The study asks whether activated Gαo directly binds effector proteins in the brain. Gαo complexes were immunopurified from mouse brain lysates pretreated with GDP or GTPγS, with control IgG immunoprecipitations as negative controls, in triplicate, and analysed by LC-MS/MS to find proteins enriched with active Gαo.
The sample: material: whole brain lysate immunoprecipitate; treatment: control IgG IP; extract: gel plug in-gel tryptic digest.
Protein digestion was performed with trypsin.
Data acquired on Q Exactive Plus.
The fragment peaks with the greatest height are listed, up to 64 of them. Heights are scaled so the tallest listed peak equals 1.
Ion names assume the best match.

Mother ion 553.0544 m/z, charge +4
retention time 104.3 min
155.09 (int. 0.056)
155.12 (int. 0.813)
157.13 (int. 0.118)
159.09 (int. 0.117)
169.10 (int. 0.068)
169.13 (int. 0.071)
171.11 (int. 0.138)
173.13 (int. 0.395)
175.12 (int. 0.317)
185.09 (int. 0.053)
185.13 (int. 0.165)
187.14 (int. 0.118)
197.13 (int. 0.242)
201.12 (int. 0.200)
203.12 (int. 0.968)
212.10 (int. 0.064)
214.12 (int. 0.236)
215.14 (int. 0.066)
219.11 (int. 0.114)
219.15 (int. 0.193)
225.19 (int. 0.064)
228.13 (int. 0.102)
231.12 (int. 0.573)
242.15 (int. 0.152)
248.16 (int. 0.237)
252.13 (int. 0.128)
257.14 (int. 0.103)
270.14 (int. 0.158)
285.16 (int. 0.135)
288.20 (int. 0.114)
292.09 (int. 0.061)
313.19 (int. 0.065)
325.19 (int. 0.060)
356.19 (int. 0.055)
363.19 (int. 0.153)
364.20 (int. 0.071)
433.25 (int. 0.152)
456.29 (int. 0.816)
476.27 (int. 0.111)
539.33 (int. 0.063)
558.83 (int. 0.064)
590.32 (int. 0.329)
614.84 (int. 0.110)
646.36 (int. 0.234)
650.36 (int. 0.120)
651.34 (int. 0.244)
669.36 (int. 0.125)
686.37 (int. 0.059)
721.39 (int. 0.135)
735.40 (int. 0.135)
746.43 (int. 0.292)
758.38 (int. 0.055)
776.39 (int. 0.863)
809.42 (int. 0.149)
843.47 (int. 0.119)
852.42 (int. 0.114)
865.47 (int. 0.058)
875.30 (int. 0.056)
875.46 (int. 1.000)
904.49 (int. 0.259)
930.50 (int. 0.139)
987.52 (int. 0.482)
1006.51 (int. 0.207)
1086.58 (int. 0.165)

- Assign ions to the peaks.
  a2 157.13
y1 175.12
b2 185.13
internal AAA 214.12
internal AVG 228.13
b3 242.15
internal PAT-H2O 252.13
internal PAT 270.14
internal AAAA 285.16
b4 313.19
y4 456.29
y13^2+ 614.84
y14^2+ 650.36
b8-H2O 651.34
b8 669.36
y16^2+ 721.39
y8 843.47
y9 930.50
y10 987.52
y11 1086.58

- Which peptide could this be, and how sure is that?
    LAGASPATVAAAAAVGSGSKDPLAR	near certain
Apparently also in the isolation window: VMVWNLDTK [z=2] - b2 231.12, y2 248.16, y3 363.19, y4 476.27, y5 590.32, y6 776.39, y7 875.46, y8 1006.51